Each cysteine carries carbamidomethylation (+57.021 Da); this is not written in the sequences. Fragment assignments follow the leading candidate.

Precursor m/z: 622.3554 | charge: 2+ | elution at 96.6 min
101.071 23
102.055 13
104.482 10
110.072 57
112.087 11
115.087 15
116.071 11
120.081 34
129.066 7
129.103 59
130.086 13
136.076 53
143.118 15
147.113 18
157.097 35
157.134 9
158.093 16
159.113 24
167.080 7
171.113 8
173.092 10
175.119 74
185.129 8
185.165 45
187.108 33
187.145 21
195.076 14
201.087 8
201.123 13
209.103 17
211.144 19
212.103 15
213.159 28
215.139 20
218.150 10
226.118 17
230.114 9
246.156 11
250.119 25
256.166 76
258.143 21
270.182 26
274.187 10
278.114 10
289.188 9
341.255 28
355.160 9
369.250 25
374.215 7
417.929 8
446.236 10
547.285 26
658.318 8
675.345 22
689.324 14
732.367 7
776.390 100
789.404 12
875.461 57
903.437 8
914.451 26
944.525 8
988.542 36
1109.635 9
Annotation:
mz,ion
101.071,immonium Q
102.055,immonium E
112.087,immonium R-NH3
129.103,a2
157.097,b2
158.093,y1-NH3
175.119,y1
256.166,b3
270.182,GVL internal
341.255,a4
369.250,b4
446.236,y4
547.285,y5
658.318,y6-NH3
675.345,y6
776.390,y7
875.461,y8
988.542,y9
Putative peptide: VGVLVTQTAAER
ID confidence: 99%
Competing matches: none
Monoisotopic mass: 1242.6932 Da | Mass error: +2.4 ppm | Explained intensity: 46% | Cleavages seen: 8 of 11 | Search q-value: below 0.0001 | Taxon: Bordetella bronchiseptica | Observed mass: 1242.696 Da

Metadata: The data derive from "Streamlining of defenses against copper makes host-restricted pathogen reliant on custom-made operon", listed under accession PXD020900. This sample is of Bordetella bronchiseptica origin. The protein sample was treated with trypsin for digestion. MS/MS acquired on Q Exactive.